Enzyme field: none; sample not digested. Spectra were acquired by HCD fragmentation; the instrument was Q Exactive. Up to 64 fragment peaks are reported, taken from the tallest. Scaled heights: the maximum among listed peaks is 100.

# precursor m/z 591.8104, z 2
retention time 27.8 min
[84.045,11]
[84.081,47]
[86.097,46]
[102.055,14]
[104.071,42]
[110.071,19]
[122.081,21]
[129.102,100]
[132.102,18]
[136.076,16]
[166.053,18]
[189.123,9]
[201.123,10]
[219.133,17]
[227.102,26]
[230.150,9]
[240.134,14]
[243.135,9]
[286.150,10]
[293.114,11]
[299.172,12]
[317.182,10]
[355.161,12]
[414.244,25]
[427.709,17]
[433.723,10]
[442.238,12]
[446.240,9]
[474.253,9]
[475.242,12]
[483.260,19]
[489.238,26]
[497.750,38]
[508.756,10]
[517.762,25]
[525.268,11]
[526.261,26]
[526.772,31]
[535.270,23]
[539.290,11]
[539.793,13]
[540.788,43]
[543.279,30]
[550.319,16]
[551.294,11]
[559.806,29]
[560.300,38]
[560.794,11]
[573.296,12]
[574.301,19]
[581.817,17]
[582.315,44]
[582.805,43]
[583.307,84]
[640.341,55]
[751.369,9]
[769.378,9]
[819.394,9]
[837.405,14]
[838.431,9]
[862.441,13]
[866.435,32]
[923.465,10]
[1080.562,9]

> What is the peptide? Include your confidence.
  REKPEPEQGL	99%

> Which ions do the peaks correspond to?
84.045 → imm E-H2O
84.081 → imm K-NH3
86.097 → imm L/I
102.055 → imm E
132.102 → y1
189.123 → y2
286.150 → b2
299.172 → y3-H2O
317.182 → y3
355.161 → int PEQ
414.244 → b3
433.723 → b7²⁺
489.238 → b8-NH3²⁺
497.750 → b8²⁺
525.268 → y5-H2O
526.261 → b9²⁺
543.279 → y5
582.805 → precursor-H2O²⁺
640.341 → b5
751.369 → y7-H2O
769.378 → y7
866.435 → b7